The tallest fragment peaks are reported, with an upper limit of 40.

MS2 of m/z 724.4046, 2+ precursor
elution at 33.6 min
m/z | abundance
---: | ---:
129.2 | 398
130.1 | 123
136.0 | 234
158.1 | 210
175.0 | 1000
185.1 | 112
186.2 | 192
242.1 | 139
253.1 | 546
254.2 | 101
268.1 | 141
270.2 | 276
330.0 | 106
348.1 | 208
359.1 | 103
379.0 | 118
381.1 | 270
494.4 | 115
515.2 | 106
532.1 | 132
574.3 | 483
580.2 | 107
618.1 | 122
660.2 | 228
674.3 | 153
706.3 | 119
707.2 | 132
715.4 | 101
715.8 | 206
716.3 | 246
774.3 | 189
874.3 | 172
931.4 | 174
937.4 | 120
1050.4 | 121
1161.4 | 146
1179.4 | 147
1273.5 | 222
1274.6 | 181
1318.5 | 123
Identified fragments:
| m/z | ion |
|---|---|
| 175.0 | y1 |
| 574.3 | y5 |
| 774.3 | y7 |
| 937.4 | y8 |
| 1050.4 | y9 |
| 270.2 | b2 |
| 674.3 | b5 |
| 874.3 | b7 |
| 931.4 | b8 |
| 1273.5 | b11 |
| 158.1 | y1-NH3 |
| 253.1 | b2-NH3 |
| 381.1 | b3-NH3 |
| 494.4 | b4-NH3 |
| 242.1 | a2 |
| 715.4 | prec-H2O^2+ |
| 716.3 | prec-NH3^2+ |
| 136.0 | Y immonium |
| 1274.6 | b11 iso1 |
Leading candidate: IRQLYAEGKVDR
How sure: confident, 99%
PTMs: none
Error: +0.2 ppm
Intensity explained: 61%
Bond coverage: 7 of 11
Precursor neutral mass: 1446.795 Da
Residues whose order the peaks leave open: I1-R2, A6-E7, K9-D11

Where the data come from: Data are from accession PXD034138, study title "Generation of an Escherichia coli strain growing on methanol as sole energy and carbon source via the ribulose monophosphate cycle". The sample under study is from Escherichia coli. The sample was digested using trypsin. The mass spectrometer was Orbitrap Fusion Lumos. The fragment scans are low resolution (about ±0.5 m/z).